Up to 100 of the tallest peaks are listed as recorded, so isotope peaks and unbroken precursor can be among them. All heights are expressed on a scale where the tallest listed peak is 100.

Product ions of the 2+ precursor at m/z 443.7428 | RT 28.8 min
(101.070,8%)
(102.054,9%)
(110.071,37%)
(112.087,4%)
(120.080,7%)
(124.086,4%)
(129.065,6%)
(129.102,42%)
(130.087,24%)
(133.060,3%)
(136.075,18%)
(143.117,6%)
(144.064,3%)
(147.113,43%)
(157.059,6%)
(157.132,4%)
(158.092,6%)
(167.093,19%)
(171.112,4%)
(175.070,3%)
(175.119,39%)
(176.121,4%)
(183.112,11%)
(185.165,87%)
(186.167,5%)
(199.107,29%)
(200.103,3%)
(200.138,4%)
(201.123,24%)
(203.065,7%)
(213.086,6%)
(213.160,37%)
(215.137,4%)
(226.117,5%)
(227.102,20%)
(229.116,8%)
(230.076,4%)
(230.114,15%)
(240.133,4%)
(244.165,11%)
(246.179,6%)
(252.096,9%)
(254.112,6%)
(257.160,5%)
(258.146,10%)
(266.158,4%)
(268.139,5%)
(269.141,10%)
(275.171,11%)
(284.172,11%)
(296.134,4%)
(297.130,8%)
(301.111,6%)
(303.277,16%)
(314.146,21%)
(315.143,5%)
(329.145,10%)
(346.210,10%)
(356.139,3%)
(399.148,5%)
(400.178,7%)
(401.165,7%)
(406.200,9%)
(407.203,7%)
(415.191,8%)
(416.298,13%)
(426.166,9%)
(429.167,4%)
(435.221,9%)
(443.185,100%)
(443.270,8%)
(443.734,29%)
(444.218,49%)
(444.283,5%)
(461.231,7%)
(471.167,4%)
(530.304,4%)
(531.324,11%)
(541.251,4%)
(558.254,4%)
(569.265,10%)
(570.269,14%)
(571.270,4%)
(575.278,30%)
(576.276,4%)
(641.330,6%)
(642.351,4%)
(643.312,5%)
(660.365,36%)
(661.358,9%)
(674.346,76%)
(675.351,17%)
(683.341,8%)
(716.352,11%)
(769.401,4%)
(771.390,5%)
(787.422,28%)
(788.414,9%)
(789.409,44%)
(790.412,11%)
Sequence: VEQFVHK (98%)
PTMs: none; Mass error: +0.2 ppm; Share of listed intensity explained: 19%; Bond coverage: 5 of 6; Protein: Cytoplasmic phosphatidylinositol transfer protein 1 (PITPNC1, Q9UKF7); Location: 200-206; Measured neutral mass: 885.471 Da; Residues the ladder does not order: F4-V5
Marked peaks: [(101.070, "immonium Q"), (102.054, "immonium E"), (110.071, "immonium H"), (120.080, "immonium F"), (129.102, "y1-H2O"), (130.087, "y1-NH3"), (147.113, "y1"), (201.123, "a2"), (229.116, "b2"), (284.172, "y2"), (435.221, "prec-NH3++"), (530.304, "y4"), (641.330, "y5-NH3"), (769.401, "y6-H2O"), (787.422, "y6")]

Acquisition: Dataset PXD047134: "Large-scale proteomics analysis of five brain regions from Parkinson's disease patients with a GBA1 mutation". In terms of species, the sample is from Homo sapiens. Recorded for this sample: material: brain tissue; clinical group: idiopathic Parkinson's disease. Digestion was done with trypsin. Run on Q Exactive HF, fragmented with HCD.